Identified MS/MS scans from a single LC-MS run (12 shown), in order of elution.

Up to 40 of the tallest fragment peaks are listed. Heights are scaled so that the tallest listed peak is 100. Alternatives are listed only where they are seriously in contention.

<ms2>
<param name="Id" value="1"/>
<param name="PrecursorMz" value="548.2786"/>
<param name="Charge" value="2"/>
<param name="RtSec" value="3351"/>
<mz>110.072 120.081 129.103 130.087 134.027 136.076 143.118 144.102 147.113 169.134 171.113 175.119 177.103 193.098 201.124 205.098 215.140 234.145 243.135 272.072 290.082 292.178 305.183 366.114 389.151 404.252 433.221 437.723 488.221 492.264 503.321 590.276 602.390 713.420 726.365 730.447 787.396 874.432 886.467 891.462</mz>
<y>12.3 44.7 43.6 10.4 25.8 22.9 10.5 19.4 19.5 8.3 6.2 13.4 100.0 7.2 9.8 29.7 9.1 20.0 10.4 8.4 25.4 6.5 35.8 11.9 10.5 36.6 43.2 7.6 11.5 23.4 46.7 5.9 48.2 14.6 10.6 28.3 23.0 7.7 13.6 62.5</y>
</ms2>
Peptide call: GFC[+58.0055]QVVVASK, probable
Annotation:
m/z 147.113: y1
m/z 234.145: y2
m/z 305.183: y3
m/z 404.252: y4
m/z 503.321: y5
m/z 602.390: y6
m/z 730.447: y7
m/z 891.462: y8
m/z 205.098: b2
m/z 366.114: b3
m/z 129.103: y1-H2O
m/z 130.087: y1-NH3
m/z 713.420: y7-NH3
m/z 874.432: y8-NH3
m/z 437.723: y8-NH3^2
m/z 177.103: a2
m/z 143.118: VA-CO internal
m/z 171.113: VA internal
m/z 290.082: C[+58.0055]Q internal
m/z 389.151: C[+58.0055]QV internal
m/z 488.221: C[+58.0055]QVV internal
m/z 120.081: Imm-F

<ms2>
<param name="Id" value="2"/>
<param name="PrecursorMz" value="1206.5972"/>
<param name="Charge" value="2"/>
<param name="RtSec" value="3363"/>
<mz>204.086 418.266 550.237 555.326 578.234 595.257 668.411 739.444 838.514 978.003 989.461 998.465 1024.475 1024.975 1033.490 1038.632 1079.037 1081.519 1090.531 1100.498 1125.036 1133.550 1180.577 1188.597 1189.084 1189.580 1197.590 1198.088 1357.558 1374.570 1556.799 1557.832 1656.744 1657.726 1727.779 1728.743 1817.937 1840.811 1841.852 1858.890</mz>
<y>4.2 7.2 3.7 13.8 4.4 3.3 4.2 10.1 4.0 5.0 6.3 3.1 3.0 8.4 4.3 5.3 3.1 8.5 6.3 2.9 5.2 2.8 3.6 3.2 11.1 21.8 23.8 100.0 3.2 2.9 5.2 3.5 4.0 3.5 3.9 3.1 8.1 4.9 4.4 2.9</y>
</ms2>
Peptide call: QQNSHGGFSSTQDTVVALHALSK, confident
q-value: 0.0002
Annotation:
m/z 418.266: y4
m/z 555.326: y5
m/z 668.411: y6
m/z 739.444: y7
m/z 838.514: y8
m/z 1038.632: y10
m/z 1817.937: y18
m/z 978.003: y19^2
m/z 595.257: b5
m/z 1374.570: b13
m/z 1033.490: b20^2
m/z 1133.550: b22^2
m/z 578.234: b5-NH3
m/z 1357.558: b13-NH3
m/z 1656.744: b16-NH3
m/z 1727.779: b17-NH3
m/z 989.461: b19-NH3^2
m/z 1024.475: b20-H2O^2
m/z 1024.975: b20-NH3^2
m/z 1081.519: b21-NH3^2
m/z 1125.036: b22-NH3^2
m/z 1197.590: p-H2O^2
m/z 1198.088: p-NH3^2
m/z 1657.726: b16-NH3 13C

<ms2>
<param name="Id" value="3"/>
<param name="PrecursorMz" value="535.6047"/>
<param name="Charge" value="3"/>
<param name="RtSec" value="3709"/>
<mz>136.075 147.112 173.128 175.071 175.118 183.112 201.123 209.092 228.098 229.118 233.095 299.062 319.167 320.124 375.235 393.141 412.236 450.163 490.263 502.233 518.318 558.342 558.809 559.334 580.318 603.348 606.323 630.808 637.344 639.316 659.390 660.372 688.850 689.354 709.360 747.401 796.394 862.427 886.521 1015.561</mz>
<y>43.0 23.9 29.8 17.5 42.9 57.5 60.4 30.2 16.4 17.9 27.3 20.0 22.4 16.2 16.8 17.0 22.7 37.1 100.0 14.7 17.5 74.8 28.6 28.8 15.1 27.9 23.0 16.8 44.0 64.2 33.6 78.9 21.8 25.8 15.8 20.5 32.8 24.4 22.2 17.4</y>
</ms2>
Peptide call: EVVC[+58.0055]TENLTPWKK, probable
Annotation:
m/z 147.112: y1
m/z 558.342: y4
m/z 659.390: y5
m/z 886.521: y7
m/z 1015.561: y8
m/z 558.809: y9^2
m/z 639.316: y10^2
m/z 688.850: y11^2
m/z 229.118: b2
m/z 630.808: y10-NH3^2
m/z 201.123: a2
m/z 412.236: PWK internal
m/z 689.354: y11^2 13C

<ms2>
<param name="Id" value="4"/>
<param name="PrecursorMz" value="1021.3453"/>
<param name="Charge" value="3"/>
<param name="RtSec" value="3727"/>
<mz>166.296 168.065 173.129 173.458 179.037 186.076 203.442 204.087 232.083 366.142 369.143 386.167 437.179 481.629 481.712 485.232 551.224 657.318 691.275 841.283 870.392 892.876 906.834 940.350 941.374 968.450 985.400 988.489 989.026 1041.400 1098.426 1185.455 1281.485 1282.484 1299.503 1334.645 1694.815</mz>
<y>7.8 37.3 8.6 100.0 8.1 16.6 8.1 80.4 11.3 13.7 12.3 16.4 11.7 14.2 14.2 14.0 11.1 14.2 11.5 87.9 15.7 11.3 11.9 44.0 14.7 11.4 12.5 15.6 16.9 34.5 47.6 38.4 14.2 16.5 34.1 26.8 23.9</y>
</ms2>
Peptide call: VNDGVC[+58.0055]DC[+58.0055]C[+58.0055]DGTDEYNSGTVC[+58.0055]ENTC[+58.0055]R, probable
Annotation:
m/z 437.179: y3
m/z 551.224: y4
m/z 841.283: y6
m/z 940.350: y7
m/z 1041.400: y8
m/z 1098.426: y9
m/z 1185.455: y10
m/z 1299.503: y11
m/z 386.167: b4
m/z 485.232: b5
m/z 1281.485: y11-H2O
m/z 1282.484: y11-NH3
m/z 369.143: b4-NH3

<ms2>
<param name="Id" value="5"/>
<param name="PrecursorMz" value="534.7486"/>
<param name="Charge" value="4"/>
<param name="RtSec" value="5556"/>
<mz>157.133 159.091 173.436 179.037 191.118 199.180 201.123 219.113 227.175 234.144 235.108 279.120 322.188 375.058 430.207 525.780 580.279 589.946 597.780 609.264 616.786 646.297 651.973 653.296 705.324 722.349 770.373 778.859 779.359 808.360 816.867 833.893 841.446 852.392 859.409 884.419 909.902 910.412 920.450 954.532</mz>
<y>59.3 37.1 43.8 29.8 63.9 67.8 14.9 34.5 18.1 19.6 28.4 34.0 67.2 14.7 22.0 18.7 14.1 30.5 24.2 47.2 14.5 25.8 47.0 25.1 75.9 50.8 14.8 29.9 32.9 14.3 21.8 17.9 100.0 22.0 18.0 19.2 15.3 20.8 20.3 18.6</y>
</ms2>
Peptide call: AFVDFFSQC[+58.0055]LHEEYKSK, probable
Annotation:
m/z 234.144: y2
m/z 920.450: y7
m/z 597.780: y9^2
m/z 705.324: y11^2
m/z 778.859: y12^2
m/z 852.392: y13^2
m/z 909.902: y14^2
m/z 219.113: b2
m/z 580.279: b5
m/z 653.296: y10-NH3^2
m/z 191.118: a2
m/z 779.359: y12^2 13C
m/z 910.412: y14^2 13C

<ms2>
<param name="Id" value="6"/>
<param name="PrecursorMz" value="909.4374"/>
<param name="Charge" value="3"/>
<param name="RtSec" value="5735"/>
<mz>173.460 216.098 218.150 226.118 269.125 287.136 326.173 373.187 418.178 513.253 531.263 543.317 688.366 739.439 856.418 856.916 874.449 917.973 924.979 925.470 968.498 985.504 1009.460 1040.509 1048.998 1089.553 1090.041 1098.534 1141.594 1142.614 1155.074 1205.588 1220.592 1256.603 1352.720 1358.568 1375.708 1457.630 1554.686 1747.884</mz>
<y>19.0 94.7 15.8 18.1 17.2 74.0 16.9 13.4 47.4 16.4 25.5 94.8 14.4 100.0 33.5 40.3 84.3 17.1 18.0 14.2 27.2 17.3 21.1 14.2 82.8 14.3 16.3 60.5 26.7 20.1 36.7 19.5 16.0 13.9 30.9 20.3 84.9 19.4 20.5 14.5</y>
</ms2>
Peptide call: NTAMLVC[+58.0055]STPQFPHGVMDPVPEVAK, probable
Annotation:
m/z 218.150: y2
m/z 543.317: y5
m/z 739.439: y7
m/z 985.504: y9
m/z 1141.594: y11
m/z 1375.708: y13
m/z 688.366: y13^2
m/z 1747.884: y16
m/z 874.449: y16^2
m/z 924.979: y17^2
m/z 968.498: y18^2
m/z 1048.998: y19^2
m/z 1098.534: y20^2
m/z 1155.074: y21^2
m/z 1220.592: y22^2
m/z 216.098: b2
m/z 287.136: b3
m/z 418.178: b4
m/z 531.263: b5
m/z 269.125: b3-H2O
m/z 513.253: b5-H2O
m/z 226.118: PQ internal
m/z 326.173: VPE internal
m/z 373.187: PQF internal
m/z 925.470: y17^2 13C
m/z 1142.614: y11 13C

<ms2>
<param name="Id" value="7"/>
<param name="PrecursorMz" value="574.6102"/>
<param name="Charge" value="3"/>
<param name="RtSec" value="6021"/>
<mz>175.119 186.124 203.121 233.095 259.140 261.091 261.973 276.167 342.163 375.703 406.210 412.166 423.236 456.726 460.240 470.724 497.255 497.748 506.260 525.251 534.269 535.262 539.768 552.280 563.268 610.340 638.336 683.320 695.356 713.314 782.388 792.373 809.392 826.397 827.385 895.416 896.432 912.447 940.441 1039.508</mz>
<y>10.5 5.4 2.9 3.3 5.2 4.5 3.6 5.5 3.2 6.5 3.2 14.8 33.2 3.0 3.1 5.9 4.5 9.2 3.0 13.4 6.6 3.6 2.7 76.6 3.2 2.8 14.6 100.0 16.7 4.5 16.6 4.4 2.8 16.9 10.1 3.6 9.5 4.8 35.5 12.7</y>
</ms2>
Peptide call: LC[+58.0055]HLLGMNVMEFTR, probable
Annotation:
m/z 175.119: y1
m/z 276.167: y2
m/z 423.236: y3
m/z 552.280: y4
m/z 683.320: y5
m/z 342.163: y5^2
m/z 782.388: y6
m/z 896.432: y7
m/z 412.166: b3
m/z 525.251: b4
m/z 638.336: b5
m/z 695.356: b6
m/z 826.397: b7
m/z 940.441: b8
m/z 470.724: b8^2
m/z 1039.508: b9
m/z 259.140: y2-NH3
m/z 406.210: y3-NH3
m/z 534.269: y4-H2O
m/z 497.255: a4
m/z 610.340: a5
m/z 912.447: a8
m/z 233.095: ME-CO internal
m/z 261.091: ME internal

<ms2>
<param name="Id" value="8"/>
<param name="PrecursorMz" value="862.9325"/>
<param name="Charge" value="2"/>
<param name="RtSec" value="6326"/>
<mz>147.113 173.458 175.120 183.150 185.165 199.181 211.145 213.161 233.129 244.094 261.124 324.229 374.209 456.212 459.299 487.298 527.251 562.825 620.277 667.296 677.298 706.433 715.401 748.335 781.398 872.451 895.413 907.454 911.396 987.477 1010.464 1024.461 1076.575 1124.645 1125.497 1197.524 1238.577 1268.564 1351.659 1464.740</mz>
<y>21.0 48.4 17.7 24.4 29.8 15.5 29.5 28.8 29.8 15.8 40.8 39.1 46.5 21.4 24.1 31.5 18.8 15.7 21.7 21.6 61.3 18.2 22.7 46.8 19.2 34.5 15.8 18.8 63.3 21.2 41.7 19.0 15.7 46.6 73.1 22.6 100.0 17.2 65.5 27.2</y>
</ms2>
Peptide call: YPLLLDVYAGPC[+58.0055]SQK, probable
Annotation:
m/z 147.113: y1
m/z 620.277: y5
m/z 677.298: y6
m/z 748.335: y7
m/z 911.396: y8
m/z 456.212: y8^2
m/z 1010.464: y9
m/z 1125.497: y10
m/z 1238.577: y11
m/z 1351.659: y12
m/z 1464.740: y13
m/z 781.398: y14^2
m/z 261.124: b2
m/z 374.209: b3
m/z 487.298: b4
m/z 715.401: b6
m/z 233.129: a2
m/z 459.299: a4
m/z 183.150: PL-CO internal
m/z 211.145: PL internal
m/z 324.229: PLL internal

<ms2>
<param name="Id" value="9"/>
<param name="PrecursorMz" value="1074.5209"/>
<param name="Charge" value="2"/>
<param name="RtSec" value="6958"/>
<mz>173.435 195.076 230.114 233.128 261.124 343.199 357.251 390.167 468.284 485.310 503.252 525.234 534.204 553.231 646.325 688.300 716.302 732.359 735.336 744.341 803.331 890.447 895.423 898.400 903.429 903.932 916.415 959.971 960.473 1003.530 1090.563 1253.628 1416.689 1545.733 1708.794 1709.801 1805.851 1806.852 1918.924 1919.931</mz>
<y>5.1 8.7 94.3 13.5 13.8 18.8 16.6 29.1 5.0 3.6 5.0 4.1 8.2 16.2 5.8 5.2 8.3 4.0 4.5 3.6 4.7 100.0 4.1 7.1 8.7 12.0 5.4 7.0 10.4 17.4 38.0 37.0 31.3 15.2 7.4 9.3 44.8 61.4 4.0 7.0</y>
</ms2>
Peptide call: TQLPYEYYSLPFC[+58.0055]QPIK, probable
Annotation:
m/z 357.251: y3
m/z 485.310: y4
m/z 646.325: y5
m/z 890.447: y7
m/z 1003.530: y8
m/z 1090.563: y9
m/z 1253.628: y10
m/z 1416.689: y11
m/z 1545.733: y12
m/z 1708.794: y13
m/z 1805.851: y14
m/z 903.429: y14^2
m/z 1918.924: y15
m/z 959.971: y15^2
m/z 230.114: b2
m/z 343.199: b3
m/z 732.359: b6
m/z 895.423: b7
m/z 468.284: y4-NH3
m/z 233.128: PY-CO internal
m/z 261.124: PY internal
m/z 390.167: PYE internal
m/z 503.252: LPYE internal
m/z 534.204: PFC[+58.0055]Q internal
m/z 553.231: PYEY internal
m/z 716.302: PYEYY internal
m/z 744.341: PFC[+58.0055]QPI internal
m/z 803.331: PYEYYS internal
m/z 903.932: y14^2 13C
m/z 960.473: y15^2 13C
m/z 1709.801: y13 13C
m/z 1806.852: y14 13C
m/z 1919.931: y15 13C

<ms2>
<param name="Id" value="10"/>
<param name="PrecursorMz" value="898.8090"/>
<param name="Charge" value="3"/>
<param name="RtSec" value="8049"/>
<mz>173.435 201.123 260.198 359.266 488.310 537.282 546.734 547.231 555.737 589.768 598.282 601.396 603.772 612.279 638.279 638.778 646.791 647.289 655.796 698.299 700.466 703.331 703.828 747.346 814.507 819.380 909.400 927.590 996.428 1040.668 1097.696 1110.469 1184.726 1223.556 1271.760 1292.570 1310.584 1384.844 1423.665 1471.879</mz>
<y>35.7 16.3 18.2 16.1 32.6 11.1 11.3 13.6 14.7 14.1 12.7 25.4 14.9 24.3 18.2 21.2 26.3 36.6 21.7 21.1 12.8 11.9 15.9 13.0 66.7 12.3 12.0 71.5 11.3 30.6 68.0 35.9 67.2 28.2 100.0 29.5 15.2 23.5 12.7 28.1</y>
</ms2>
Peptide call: GASIAHC[+58.0055]PNSNLSLSSGLLNVLEVLK, probable
Annotation:
m/z 260.198: y2
m/z 359.266: y3
m/z 488.310: y4
m/z 601.396: y5
m/z 700.466: y6
m/z 814.507: y7
m/z 927.590: y8
m/z 1040.668: y9
m/z 1097.696: y10
m/z 1184.726: y11
m/z 1271.760: y12
m/z 1384.844: y13
m/z 1471.879: y14
m/z 537.282: b6
m/z 698.299: b7
m/z 909.400: b9
m/z 996.428: b10
m/z 1110.469: b11
m/z 555.737: b11^2
m/z 1223.556: b12
m/z 612.279: b12^2
m/z 1310.584: b13
m/z 655.796: b13^2
m/z 1423.665: b14
m/z 546.734: b11-H2O^2
m/z 603.772: b12-NH3^2
m/z 1292.570: b13-H2O
m/z 646.791: b13-H2O^2
m/z 703.331: b14-H2O^2
m/z 703.828: b14-NH3^2
m/z 747.346: b15-NH3^2
m/z 201.123: SI internal
m/z 547.231: b11-H2O^2 13C
m/z 647.289: b13-H2O^2 13C

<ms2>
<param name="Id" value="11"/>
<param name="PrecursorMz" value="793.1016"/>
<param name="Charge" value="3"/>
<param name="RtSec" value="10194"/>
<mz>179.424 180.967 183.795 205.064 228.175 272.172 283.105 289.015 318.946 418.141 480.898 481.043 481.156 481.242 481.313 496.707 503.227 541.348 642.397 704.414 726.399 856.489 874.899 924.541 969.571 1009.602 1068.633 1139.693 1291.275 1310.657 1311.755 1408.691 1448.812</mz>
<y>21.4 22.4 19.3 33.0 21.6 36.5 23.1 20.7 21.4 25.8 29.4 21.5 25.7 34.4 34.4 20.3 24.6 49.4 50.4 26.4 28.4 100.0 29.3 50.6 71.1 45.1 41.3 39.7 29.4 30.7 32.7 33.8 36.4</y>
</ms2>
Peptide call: AC[+58.0055]QGISVVIHTAAVIDVTGVIPR, probable
Annotation:
m/z 272.172: y2
m/z 541.348: y5
m/z 642.397: y6
m/z 856.489: y8
m/z 969.571: y9
m/z 1068.633: y10
m/z 1139.693: y11
m/z 1311.755: y13
m/z 1448.812: y14
m/z 418.141: b4
m/z 1408.691: b14
m/z 205.064: a2

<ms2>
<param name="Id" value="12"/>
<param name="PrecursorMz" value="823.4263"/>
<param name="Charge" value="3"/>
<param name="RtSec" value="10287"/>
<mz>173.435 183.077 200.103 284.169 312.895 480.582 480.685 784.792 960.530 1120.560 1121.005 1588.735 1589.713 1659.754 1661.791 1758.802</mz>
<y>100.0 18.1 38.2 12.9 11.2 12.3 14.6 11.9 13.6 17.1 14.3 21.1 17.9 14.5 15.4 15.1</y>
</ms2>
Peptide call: AQLGAVVAVASSFFC[+58.0055]ASLFSAVHK, probable
Annotation:
m/z 284.169: y2
m/z 1120.560: y10
m/z 1588.735: y14
m/z 1659.754: y15
m/z 1758.802: y16
m/z 200.103: b2
m/z 183.077: b2-NH3
m/z 1589.713: y14 13C

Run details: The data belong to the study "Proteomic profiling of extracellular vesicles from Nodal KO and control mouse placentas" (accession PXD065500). Sample: Mus musculus. Sample conditions: material: placental extracellular vesicles; time: embryonic day 10.5; extract: size exclusion chromatography EVs, gel band. Digested with trypsin. Acquisition was done on Orbitrap Fusion.